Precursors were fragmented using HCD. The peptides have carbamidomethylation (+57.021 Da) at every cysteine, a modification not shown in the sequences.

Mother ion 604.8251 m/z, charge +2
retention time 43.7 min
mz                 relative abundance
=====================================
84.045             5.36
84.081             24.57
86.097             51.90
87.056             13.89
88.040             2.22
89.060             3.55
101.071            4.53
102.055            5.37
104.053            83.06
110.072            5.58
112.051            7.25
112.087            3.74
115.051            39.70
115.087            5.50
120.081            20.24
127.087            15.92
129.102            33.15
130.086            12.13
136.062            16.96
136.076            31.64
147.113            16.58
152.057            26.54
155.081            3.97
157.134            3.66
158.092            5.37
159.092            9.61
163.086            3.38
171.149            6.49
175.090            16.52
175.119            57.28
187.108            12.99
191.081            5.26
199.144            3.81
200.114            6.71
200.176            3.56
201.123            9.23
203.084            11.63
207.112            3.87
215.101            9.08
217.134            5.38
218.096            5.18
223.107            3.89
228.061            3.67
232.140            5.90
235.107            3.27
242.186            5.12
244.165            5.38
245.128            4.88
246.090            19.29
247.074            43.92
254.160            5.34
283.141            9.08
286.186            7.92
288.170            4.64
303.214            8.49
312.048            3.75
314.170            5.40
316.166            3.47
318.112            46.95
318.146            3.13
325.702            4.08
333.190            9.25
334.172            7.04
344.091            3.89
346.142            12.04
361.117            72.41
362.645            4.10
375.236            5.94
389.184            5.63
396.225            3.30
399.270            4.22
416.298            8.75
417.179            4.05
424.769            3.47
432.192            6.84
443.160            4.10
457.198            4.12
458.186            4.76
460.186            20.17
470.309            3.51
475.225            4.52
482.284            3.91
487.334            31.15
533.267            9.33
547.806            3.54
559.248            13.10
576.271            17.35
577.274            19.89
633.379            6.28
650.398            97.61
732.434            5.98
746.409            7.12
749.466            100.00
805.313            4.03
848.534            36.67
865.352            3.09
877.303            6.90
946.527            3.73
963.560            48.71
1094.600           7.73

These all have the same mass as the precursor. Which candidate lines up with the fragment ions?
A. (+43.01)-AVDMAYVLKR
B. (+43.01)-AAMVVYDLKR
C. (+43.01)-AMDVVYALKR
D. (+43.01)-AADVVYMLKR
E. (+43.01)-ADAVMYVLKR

(C)

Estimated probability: 99%
Peak assignments:
y6 749.466
y5 650.398
immonium M 104.053
b3 361.117
y1 175.119
immonium L/I 86.097
y8 963.560
internal MD 247.074
b1 115.051
y7 848.534
immonium Y 136.076
y4 487.334
immonium K-NH3 84.081
b4 460.186
b2 246.090
a1 87.056
b5 559.248
internal DV-CO 187.108
internal MDV 346.142
internal DV 215.101
y3 416.298
y2 303.214
y2-NH3 286.186
y9 1094.600
a4 432.192
internal VV-CO 171.149
y6-NH3 732.434
y6++ 375.236
internal DVV 314.170
y1-NH3 158.092
a2 218.096
internal LK 242.186
y3-NH3 399.270
y5++ 325.702
y8++ 482.284
internal YA-CO 207.112
internal VV 199.144
immonium R-NH3 112.087
y8-NH3 946.527
y9++ 547.806
y4-NH3 470.309
y7++ 424.769
internal YA 235.107
immonium D 88.040